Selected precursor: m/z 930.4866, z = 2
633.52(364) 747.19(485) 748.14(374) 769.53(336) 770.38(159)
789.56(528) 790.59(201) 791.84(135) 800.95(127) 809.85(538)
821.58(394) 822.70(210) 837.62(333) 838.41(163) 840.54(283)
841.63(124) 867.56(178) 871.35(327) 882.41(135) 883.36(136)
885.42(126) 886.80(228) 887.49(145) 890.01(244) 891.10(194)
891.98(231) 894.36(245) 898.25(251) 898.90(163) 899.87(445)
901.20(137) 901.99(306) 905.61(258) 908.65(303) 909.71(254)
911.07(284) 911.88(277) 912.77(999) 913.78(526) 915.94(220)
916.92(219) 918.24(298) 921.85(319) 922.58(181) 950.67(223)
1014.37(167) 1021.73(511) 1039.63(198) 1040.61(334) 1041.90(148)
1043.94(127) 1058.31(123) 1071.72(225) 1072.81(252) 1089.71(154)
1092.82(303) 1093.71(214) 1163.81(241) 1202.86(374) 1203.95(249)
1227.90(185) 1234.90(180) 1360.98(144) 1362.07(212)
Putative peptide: IESSLQYIHGVGQTTAR (0.90)
Modified residues: none; Monoisotopic mass: 1858.9537 Da; Error: +2.6 ppm; Explained intensity: 22%; Bond coverage: 5 of 16; Measured neutral mass: 1858.959 Da; Order not shown by the fragments: I1-E2, S3-Q6, I8-H9, G10-V11, G12-R17
Assigned peaks: y15 2+ (809.85) | y8 (789.56) | b7 (821.58) | y11 (1202.86) | y6 (633.52) | prec-H2O 2+ (921.85) | y11 iso1 (1203.95) | b9 (1071.72) | b7 iso1 (822.70) | y8 iso1 (790.59) | y10 (1039.63) | b11 (1227.90)

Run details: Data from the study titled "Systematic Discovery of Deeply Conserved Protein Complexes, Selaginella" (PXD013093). Taxon: Selaginella moellendorffii. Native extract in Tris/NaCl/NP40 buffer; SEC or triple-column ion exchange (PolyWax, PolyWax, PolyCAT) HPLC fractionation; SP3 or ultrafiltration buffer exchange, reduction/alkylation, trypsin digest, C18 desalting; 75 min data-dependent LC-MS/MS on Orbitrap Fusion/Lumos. Proteins were proteolysed with trypsin. Acquisition was done on Orbitrap Fusion Lumos. Fragment tolerance: 0.5 m/z.